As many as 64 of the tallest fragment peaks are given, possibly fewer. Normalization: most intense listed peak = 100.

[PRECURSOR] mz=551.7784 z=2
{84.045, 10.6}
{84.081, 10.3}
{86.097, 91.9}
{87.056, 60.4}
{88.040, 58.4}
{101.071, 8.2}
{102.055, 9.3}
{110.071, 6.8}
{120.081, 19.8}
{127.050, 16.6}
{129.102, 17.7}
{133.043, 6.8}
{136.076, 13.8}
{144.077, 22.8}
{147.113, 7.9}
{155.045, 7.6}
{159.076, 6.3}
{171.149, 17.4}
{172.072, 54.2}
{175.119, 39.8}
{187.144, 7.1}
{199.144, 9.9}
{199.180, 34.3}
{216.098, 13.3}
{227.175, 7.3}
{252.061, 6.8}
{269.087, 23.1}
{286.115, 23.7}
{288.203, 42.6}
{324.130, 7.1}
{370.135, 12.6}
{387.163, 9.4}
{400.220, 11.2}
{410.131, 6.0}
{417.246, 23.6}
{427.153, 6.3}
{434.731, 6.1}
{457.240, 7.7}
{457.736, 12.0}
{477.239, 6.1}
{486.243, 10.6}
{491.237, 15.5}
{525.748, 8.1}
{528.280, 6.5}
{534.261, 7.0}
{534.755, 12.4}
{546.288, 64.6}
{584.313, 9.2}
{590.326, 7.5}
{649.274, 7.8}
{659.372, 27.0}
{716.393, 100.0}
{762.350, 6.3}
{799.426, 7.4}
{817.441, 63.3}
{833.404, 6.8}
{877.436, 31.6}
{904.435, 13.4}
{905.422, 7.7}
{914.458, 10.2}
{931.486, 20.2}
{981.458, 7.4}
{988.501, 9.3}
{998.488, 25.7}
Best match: NGNTGLEELR (prob. 99%)
Modified residues: none; Chemical formula: C44H75N15O18; Mass error: +0.7 ppm; Share of listed intensity explained: 65%; Backbone bonds with an ion: 9 of 9; From protein: Transketolase (GL50803_009704, A8BVD3); Residues: 215-224; Taxon: Giardia intestinalis; Precursor neutral mass: 1101.542 Da; Order taken from the database: none
Fragment annotation: 84.045 is imm. E-H2O, 86.097 is imm. L/I, 87.056 is a(1), 102.055 is imm. E, 144.077 is a(2), 155.045 is b(2)-NH3, 159.076 is int(TG), 172.072 is b(2), 175.119 is y(1), 216.098 is int(NT), 269.087 is b(3)-NH3, 286.115 is b(3), 288.203 is y(2), 370.135 is b(4)-NH3, 387.163 is b(4), 400.220 is y(3)-NH3, 417.246 is y(3), 427.153 is b(5)-NH3, 457.240 is y(8)-H2O++, 457.736 is y(8)-NH3++, 486.243 is y(9)-NH3++, 528.280 is y(4)-H2O, 546.288 is y(4), 659.372 is y(5), 716.393 is y(6), 799.426 is y(7)-H2O, 817.441 is y(7), 914.458 is y(8)-NH3, 931.486 is y(8), 988.501 is y(9)

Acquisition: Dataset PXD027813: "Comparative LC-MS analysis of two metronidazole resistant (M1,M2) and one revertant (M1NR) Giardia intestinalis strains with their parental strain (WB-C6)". Species of origin: Giardia lamblia ATCC 50803. Proteomic comparison of two UV-mutagenesis-derived, in vitro selected metronidazole-resistant Giardia intestinalis lines (M1, M2) and a spontaneous sensitive revertant (M1NR) with their parental line WB-C6, to find changes underlying metronidazole resistance. Four replicates per line were grown without metronidazole; M1 was also grown with 20 µM metronidazole. Sample conditions: material: trophozoite cells; medium: TYI-S-33; strain: WB-C6; genotype: parental, metronidazole sensitive. The proteins underwent trypsin digestion. The instrument was Q Exactive Plus, and the fragmentation method was HCD.